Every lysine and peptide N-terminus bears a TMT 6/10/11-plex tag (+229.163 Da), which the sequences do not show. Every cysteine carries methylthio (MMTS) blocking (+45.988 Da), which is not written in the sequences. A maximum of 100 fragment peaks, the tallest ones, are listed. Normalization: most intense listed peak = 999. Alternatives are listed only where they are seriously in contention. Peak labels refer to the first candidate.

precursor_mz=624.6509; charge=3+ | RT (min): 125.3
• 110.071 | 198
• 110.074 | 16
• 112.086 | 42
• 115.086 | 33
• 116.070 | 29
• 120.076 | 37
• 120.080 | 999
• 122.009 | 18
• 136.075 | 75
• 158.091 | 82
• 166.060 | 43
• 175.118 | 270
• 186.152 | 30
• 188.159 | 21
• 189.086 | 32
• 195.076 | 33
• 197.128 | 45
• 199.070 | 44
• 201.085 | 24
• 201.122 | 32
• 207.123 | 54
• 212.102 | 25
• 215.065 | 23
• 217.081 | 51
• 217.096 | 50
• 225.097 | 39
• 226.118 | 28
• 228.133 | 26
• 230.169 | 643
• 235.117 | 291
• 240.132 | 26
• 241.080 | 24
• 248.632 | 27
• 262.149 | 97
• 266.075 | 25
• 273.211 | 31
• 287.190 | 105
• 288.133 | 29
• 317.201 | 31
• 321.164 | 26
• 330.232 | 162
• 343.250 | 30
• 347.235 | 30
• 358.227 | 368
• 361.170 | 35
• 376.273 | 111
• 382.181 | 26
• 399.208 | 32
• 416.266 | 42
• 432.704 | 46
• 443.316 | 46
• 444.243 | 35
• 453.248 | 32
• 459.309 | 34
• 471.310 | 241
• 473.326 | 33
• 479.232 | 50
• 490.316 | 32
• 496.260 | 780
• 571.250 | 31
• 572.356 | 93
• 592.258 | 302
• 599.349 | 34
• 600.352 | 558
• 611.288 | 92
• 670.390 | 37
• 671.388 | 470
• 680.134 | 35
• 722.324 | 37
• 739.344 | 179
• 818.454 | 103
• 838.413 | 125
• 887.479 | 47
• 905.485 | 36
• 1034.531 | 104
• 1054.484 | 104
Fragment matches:
175.118  y1 +R
262.149  y2 +S
399.208  y3 +H
496.260  y4 +P
248.632  y4++
611.288  y5 +D
739.344  y6 +Q
838.413  y7 +V
1054.484  y9 +SE
287.190  b1 +G
358.227  b2 +A
471.310  b3 +L
600.352  b4 +E
671.388  b5 +A
818.454  b6 +F
905.485  b7 +S
1034.531  b8 +E
158.091  y1-NH3
382.181  y3-NH3
479.232  y4-NH3
722.324  y6-NH3
361.170  y6-H2O++
887.479  b7-H2O
330.232  a2
443.316  a3
572.356  a4
189.086  SE-CO internal
199.070  SE-H2O internal
201.085  EA internal
207.123  PH-CO internal
217.081  SE internal
225.097  HS internal
228.133  VQ internal
235.117  PH internal
110.071  Imm-H
112.086  Imm-R-NH3
120.080  Imm-F
230.169  intact tag
Leading candidate: GALEAFSEVQDPHSR
Probability: 0.99
Modified residues: only the fixed ones
Molecular formula: C78[13C]4H127N22[15N]O27
Precursor mass error: -3.6 ppm
Bond coverage: 14 of 14
Residues the ladder does not order: none

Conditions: The study covers Mus musculus and Rattus norvegicus. The proteins were cleaved with trypsin. Which instrument? Q Exactive HF.